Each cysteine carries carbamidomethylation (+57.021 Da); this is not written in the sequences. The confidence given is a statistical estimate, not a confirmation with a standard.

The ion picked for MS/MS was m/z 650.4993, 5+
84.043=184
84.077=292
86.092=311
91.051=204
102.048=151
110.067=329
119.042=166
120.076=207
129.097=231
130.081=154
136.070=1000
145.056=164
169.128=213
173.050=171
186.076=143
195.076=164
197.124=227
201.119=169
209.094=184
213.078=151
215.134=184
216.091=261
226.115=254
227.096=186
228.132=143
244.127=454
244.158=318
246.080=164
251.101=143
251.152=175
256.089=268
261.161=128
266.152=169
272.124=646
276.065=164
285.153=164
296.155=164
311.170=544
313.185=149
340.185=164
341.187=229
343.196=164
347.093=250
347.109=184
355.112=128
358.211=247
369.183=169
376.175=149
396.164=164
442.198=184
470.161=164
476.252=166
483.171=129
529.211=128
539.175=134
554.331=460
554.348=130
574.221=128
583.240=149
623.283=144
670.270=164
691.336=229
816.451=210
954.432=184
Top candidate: ACDLDYSNGCHLLGNLYYSGQGVSQNTNK, low
Assigned peaks: 261.16 y2, 476.25 y4, 691.34 y6, 347.11 b3, 244.13 y2-NH3, 84.04 immonium Q-NH3

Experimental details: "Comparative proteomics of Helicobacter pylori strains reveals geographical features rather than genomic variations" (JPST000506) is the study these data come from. Recorded for this sample: organism: Helicobacter pylori. Enzyme: trypsin.